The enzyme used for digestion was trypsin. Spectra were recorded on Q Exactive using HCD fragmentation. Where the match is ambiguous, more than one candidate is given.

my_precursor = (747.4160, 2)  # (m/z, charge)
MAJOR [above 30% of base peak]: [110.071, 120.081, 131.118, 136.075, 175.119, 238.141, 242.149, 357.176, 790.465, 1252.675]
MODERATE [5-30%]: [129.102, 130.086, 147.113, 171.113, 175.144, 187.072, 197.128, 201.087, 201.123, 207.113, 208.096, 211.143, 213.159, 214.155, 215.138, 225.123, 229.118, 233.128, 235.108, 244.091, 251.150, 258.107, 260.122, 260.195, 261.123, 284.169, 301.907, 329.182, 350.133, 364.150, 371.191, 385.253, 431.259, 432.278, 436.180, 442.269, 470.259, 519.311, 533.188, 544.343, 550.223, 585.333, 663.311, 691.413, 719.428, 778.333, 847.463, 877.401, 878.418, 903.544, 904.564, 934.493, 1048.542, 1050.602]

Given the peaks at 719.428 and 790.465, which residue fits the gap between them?
They sit 71.037 apart, and that matches alanine (A) (residue mass 71.037).

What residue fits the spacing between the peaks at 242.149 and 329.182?
The residue mass of serine (S) is 87.032, which matches the gap of 87.033.

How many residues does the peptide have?
14 residues in total.

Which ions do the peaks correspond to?
m/z 120.081: immonium F
m/z 129.102: y1-H2O
m/z 130.086: y1-NH3
m/z 147.113: y1
m/z 214.155: a2
m/z 225.123: b2-NH3
m/z 242.149: b2
m/z 260.122: STA internal
m/z 260.195: y2
m/z 329.182: b3
m/z 350.133: SDF internal
m/z 432.278: y4
m/z 519.311: y5
m/z 719.428: y7
m/z 790.465: y8
m/z 903.544: y9
m/z 1252.675: y12

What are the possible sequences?
#1 IQSDFLASLSTALK, probability 99%

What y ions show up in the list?
y1, y2, y4, y5, y7, y8, y9 and y12.

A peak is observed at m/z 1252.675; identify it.
mz=1252.675; ion=y12; description=the last 12 residues (SDFLASLSTALK), charge 1+

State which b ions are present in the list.
b2 and b3.